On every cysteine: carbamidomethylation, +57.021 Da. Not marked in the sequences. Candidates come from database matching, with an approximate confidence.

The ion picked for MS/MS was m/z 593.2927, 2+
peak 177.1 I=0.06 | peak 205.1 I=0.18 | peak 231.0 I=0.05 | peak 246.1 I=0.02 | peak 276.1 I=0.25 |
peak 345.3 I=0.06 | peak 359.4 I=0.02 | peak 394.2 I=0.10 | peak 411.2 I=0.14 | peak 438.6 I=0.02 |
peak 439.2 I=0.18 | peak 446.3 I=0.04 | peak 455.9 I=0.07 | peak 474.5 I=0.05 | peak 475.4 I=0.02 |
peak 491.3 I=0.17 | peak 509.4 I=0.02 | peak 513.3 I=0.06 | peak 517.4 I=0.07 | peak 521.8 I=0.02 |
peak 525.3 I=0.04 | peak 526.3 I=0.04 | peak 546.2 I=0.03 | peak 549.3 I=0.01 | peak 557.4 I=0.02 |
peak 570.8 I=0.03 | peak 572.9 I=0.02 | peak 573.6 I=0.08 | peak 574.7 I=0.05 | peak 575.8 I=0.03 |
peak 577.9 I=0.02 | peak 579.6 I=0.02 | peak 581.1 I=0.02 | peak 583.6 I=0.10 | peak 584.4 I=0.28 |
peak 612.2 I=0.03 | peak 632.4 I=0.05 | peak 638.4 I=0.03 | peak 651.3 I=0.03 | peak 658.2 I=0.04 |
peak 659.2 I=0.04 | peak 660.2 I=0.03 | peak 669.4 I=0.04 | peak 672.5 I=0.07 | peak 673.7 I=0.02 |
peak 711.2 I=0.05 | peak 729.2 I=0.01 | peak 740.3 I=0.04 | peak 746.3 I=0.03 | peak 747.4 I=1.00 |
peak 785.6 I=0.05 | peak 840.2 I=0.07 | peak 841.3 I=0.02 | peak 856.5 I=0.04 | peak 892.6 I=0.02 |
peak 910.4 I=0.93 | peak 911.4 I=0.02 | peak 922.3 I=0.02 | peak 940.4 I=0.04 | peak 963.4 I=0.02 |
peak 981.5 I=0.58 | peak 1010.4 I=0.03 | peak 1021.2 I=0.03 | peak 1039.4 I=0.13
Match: GFAYN[+0.9840]DASLVK
Assignment confidence: confident, 99%
Chemical formula: C54H80N12O18
Theoretical neutral mass: 1184.5714 Da
Error: -0.4 ppm
Backbone bonds with an ion: 8 of 10
Stretches of unproven order: G1-F2, S8-L9
Explained peaks:
m/z 446.3: y4
m/z 517.4: y5
m/z 632.4: y6
m/z 747.4: y7
m/z 910.4: y8
m/z 981.5: y9
m/z 491.3: y9^2
m/z 205.1: b2
m/z 276.1: b3
m/z 439.2: b4
m/z 669.4: b6
m/z 740.3: b7
m/z 940.4: b9
m/z 1039.4: b10
m/z 651.3: b6-H2O
m/z 177.1: a2
m/z 411.2: a4
m/z 526.3: a5
m/z 584.4: precursor-H2O^2
m/z 911.4: y8 isotope

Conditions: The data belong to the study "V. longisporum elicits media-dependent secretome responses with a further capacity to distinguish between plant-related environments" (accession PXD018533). The sample material stems from Verticillium longisporum. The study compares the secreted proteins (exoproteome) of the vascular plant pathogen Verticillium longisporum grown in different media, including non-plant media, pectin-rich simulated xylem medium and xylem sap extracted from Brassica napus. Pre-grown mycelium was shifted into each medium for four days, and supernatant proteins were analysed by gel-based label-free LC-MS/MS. Experimental condition: strain: Vl43; material: culture supernatant (exoproteome); medium: simulated xylem medium; time: 4 days in test medium after 4 days pre-culture. Proteolytic enzyme: trypsin. Instrument = LTQ Orbitrap Velos; fragmentation = CID. Fragment m/z values are accurate only to about 0.5.